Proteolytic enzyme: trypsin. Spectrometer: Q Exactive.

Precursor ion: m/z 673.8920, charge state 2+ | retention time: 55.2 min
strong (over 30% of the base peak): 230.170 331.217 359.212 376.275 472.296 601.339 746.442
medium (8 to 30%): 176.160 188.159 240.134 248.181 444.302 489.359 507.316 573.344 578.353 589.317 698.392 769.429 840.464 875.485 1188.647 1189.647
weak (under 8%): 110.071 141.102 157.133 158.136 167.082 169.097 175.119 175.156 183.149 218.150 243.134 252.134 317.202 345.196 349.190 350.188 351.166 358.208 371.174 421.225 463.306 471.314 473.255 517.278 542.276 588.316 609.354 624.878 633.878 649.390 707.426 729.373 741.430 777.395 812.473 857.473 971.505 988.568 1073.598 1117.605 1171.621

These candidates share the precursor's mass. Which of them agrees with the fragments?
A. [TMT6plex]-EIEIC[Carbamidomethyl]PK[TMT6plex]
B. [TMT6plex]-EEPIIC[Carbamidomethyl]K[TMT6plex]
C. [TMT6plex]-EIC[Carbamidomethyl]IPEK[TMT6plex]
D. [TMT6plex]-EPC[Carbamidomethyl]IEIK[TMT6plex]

A fits best.

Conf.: 85%
Matched peaks: 230.170 intact tag, 359.212 b1, 746.442 y4, 601.339 b3, 472.296 b2, 376.275 y1, 331.217 a1, 444.302 a2, 573.344 a3, 875.485 y5, 857.473 y5-H2O, 988.568 y6, 971.505 b6, 243.134 internal-IE, 371.174 internal-IC[Carbamidomethyl]P